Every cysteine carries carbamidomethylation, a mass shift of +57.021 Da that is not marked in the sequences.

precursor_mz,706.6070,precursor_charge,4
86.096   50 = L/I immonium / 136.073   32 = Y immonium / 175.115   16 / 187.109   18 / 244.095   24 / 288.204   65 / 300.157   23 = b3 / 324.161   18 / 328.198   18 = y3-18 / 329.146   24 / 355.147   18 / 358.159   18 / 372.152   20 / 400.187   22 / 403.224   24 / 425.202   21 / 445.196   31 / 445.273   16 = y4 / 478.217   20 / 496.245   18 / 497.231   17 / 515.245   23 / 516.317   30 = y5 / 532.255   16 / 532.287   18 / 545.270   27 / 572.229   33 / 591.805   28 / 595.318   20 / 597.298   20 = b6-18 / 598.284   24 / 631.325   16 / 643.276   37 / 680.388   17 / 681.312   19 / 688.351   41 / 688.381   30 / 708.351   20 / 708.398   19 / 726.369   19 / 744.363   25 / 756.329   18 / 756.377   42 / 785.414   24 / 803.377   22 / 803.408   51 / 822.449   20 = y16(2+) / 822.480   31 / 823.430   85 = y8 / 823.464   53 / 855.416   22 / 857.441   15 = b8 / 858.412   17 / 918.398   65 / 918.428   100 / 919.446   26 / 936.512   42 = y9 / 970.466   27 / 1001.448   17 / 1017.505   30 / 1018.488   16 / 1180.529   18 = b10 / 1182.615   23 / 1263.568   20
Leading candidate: EGILSDEIYCPPETAVLLGSYAVQAK (strong)
Modifications: only the fixed ones | Molecular formula: C126H199N29O42S | Matched intensity: 21% | Protein's organism: Homo sapiens | Order taken from the database: E1-I3, L4-I8, Y9-C10, P11-L17, G19-Y21, V23-K26

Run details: Material from Homo sapiens was analysed. Shotgun proteome profiling of a human induced pluripotent stem cell line using a long monolithic silica C18 column without prefractionation. Replicate injections were measured to build a protein database; no experimental comparison is designed. The protease here was trypsin. Which instrument? TripleTOF 5600.